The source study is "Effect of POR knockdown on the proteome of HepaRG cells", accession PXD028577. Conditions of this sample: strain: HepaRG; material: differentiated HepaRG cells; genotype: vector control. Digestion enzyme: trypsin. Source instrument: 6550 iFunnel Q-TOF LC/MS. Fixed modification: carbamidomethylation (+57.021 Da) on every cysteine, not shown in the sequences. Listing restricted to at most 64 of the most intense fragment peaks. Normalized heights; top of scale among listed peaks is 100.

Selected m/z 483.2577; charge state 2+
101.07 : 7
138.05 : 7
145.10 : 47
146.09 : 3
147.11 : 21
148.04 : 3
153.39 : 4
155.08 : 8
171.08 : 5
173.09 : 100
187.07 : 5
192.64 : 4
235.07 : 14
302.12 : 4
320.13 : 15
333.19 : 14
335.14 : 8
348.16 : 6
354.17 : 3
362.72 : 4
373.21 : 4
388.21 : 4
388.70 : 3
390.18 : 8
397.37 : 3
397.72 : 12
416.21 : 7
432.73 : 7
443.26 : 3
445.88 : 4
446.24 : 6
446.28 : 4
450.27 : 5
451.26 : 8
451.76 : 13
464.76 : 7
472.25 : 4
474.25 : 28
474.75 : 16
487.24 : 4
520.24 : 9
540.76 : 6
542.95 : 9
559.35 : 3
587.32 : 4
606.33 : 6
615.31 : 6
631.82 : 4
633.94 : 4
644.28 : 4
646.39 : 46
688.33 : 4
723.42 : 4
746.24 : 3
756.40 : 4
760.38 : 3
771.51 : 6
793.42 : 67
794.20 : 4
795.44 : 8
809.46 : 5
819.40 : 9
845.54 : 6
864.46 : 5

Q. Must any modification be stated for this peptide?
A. The answer is yes: oxidation on M3.

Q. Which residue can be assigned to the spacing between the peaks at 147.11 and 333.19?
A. The observed gap, 186.08, agrees with the residue mass of tryptophan (W), 186.08.

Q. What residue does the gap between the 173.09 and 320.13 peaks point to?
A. Taking the difference yields 147.04, in agreement with methionine (M) with oxidation, residue mass 147.04.

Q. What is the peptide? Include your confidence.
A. TAM[+15.9949]SLLWK
How sure: very strong

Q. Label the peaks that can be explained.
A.
y1: 147.11
y2: 333.19
y3: 446.28
y4: 559.35
y5: 646.39
y6: 793.42
y7: 864.46
y7++: 432.73
b2: 173.09
b3: 320.13
b5: 520.24
b7: 819.40
y6-H2O++: 388.21
y6-NH3++: 388.70
b2-H2O: 155.08
b3-H2O: 302.12
b6-H2O: 615.31
a2: 145.10
prec-H2O++: 474.25
prec-NH3++: 474.75
internal-M[+15.9949]S: 235.07
internal-M[+15.9949]SL: 348.16

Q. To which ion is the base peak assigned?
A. The ion b2 gives the peak at m/z 173.09; it corresponds to the first 2 residues (TA), charge 1+.

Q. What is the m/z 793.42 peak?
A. The ion y6 accounts for m/z 793.42: the last 6 residues (MSLLWK), charge 1+.